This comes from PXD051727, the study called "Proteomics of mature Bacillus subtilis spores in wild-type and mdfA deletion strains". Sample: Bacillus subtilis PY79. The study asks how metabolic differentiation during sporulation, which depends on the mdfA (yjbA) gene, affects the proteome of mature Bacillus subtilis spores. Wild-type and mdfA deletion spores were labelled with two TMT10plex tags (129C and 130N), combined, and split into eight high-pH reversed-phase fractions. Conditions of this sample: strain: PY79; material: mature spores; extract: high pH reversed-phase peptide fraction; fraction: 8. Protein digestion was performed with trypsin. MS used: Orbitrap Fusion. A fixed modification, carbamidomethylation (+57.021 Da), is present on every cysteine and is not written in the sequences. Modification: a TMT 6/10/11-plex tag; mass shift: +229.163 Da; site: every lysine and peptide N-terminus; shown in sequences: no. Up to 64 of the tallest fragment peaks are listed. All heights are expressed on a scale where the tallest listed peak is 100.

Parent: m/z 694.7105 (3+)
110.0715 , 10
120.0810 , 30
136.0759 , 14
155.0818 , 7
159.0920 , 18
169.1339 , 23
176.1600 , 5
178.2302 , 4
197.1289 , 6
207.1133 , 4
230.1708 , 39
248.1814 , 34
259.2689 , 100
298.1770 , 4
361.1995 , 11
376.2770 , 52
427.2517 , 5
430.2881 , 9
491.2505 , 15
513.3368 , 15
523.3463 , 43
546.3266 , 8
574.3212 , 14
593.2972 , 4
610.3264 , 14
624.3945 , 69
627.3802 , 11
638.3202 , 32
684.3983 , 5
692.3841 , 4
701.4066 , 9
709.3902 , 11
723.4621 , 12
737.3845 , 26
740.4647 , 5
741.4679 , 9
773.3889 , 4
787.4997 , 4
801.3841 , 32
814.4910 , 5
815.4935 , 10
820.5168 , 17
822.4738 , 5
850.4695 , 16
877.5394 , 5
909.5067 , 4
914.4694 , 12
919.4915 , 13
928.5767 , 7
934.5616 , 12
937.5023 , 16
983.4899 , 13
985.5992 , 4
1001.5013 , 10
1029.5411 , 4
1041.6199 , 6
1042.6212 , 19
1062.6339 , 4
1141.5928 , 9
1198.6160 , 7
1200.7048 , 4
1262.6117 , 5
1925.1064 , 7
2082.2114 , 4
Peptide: M[Oxidation]NFYLSFGGPVTFK 99%
Modifications: oxidation on M1; Elemental formula: C94[13C]8H150N18[15N]2O24S; Calculated mass: 2081.1062 Da; Explained intensity: 60%; Bond coverage: 12 of 13; Species: Bacillus subtilis; Order taken from the database: M1-N2
Annotation: y3 624.3945; y1 376.2770; y2 523.3463; cleaved tag 230.1708; b4 801.3841; b3 638.3202; immonium F 120.0810; b4-CH4SO 737.3845; int. PV-CO 169.1339; y5 820.5168; b5-CH4SO 850.4695; b6-CH4SO 937.5023; b2 491.2505; a3 610.3264; immonium Y 136.0759; b3-CH4SO 574.3212; b6-H2O 983.4899; y4 723.4621; y7 934.5616; b5 914.4694; b6 1001.5013; b8-CH4SO 1141.5928; b9-CH4SO 1198.6160; int. GP 155.0818; int. PV 197.1289; y6 877.5394; b9 1262.6117; b2-CH4SO 427.2517; a4 773.3889; int. PVT 298.1770